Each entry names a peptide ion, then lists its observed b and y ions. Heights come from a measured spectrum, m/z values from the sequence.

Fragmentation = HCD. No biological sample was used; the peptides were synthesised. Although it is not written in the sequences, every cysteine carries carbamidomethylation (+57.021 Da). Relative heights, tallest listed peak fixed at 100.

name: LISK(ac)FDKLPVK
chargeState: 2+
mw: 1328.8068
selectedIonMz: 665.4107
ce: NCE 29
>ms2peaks
147.113: 40 y1
227.175: 33 b2
246.181: 7 y2
314.207: 6 b3
343.234: 70 y3
456.318: 13 y4
484.313: 4 b4
508.811: 11 y8++
542.824: 4 b9++
552.327: 100 y9++
584.413: 21 y5
608.869: 25 y10++
631.381: 2 b5
699.440: 16 y6
746.408: 7 b6
846.508: 35 y7
874.503: 11 b7
987.587: 31 b8
1016.614: 13 y8
1103.646: 74 y9
1183.708: 10 b10
1216.730: 1 y10
//

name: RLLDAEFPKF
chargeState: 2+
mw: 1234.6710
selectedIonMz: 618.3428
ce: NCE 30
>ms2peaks
166.086: 5 y1
294.181: 7 y2
349.695: 1 b6++
391.234: 36 y3
423.229: 2 b7++
498.303: 13 b4
535.803: 1 b9++
538.302: 7 y4
569.341: 4 b5
698.383: 46 b6
738.382: 3 y6
845.452: 100 b7
1070.599: 2 b9
//

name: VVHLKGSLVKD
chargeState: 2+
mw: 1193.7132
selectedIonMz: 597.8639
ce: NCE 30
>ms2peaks
199.144: 8 b2
262.140: 59 y2
336.203: 47 b3
361.208: 8 y3
417.763: 3 b8++
449.287: 18 b4
467.298: 7 b9++
498.795: 100 y9++
531.345: 31 b10++
548.330: 17 y10++
561.324: 2 y5
577.382: 5 b5
618.346: 13 y6
634.404: 3 b6
721.436: 3 b7
746.441: 22 y7
834.520: 15 b8
859.525: 22 y8
933.588: 53 b9
996.584: 18 y9
//

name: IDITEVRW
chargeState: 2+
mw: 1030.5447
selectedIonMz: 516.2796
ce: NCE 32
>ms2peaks
205.097: 7 y1
229.118: 39 b2
342.202: 2 b3
345.682: 2 y5++
361.198: 8 y2
402.224: 1 y6++
443.250: 4 b4
460.267: 29 y3
572.293: 1 b5
589.309: 31 y4
690.357: 100 y5
803.441: 74 y6
827.462: 3 b7
918.468: 74 y7
//

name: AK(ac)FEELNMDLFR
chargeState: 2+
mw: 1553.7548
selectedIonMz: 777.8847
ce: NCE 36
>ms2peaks
175.119: 25 y1
242.150: 96 b2
322.187: 13 y2
389.218: 18 b3
435.271: 54 y3
518.261: 3 b4
550.298: 13 y4
681.339: 15 y5
795.382: 34 y6
908.466: 43 y7
1037.508: 43 y8
1166.551: 53 y9
1313.620: 100 y10
//

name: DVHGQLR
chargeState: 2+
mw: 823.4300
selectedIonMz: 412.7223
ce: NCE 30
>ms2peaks
175.119: 25 y1
215.103: 2 b2
288.203: 2 y2
305.675: 100 y5++
352.162: 8 b3
355.209: 5 y6++
416.262: 4 y3
473.283: 63 y4
537.242: 2 b5
610.342: 28 y5
//

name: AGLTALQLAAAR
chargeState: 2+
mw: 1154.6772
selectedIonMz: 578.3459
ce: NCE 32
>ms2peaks
129.066: 2 b2
175.119: 11 y1
242.150: 24 b3
246.156: 9 y2
317.193: 19 y3
343.198: 19 b4
371.732: 4 y7++
388.230: 37 y4
414.235: 18 b5
457.775: 1 y9++
501.314: 52 y5
527.319: 7 b6
629.373: 94 y6
655.377: 2 b7
742.457: 100 y7
768.461: 1 b8
813.494: 88 y8
839.499: 1 b9
914.542: 68 y9
1027.626: 3 y10
1084.647: 2 y11
//